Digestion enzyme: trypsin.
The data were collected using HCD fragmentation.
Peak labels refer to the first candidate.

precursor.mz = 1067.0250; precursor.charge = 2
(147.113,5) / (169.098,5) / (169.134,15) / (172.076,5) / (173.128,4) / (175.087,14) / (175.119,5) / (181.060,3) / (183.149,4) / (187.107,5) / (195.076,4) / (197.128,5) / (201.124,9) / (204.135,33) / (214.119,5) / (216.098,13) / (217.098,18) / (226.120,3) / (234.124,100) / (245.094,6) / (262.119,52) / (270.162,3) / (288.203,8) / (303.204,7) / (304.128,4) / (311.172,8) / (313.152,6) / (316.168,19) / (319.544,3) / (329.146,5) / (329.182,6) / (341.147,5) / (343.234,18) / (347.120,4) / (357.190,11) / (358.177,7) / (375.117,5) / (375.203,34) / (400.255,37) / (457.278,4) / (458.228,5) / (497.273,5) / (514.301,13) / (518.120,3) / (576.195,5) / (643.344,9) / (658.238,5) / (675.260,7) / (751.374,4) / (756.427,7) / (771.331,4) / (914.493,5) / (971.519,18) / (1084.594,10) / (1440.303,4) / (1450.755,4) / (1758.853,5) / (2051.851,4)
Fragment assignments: 169.134 (int(PV-CO)); 173.128 (int(LS-CO)); 187.107 (y1-NH3); 197.128 (int(PV)); 201.124 (int(LS)); 204.135 (y1); 214.119 (int(NV)); 216.098 (int(SQ)); 234.124 (a2); 245.094 (b2-NH3); 262.119 (b2); 303.204 (y2); 311.172 (int(NPV)); 329.146 (int(DNV)); 329.182 (int(ISQ)); 341.147 (int(ENP)); 347.120 (int(SGSD)); 357.190 (b3-H2O); 358.177 (b3-NH3); 375.117 (int(GSDD)); 375.203 (b3); 400.255 (y3); 458.228 (int(SQIE)); 497.273 (y4-NH3); 514.301 (y4); 643.344 (y5); 756.427 (y6); 971.519 (y8); 1084.594 (y9); 1758.853 (y16)
Shortlist:
1) NFLSGSDDNVISQIENPVK[Carbamidomethyl] [moderate]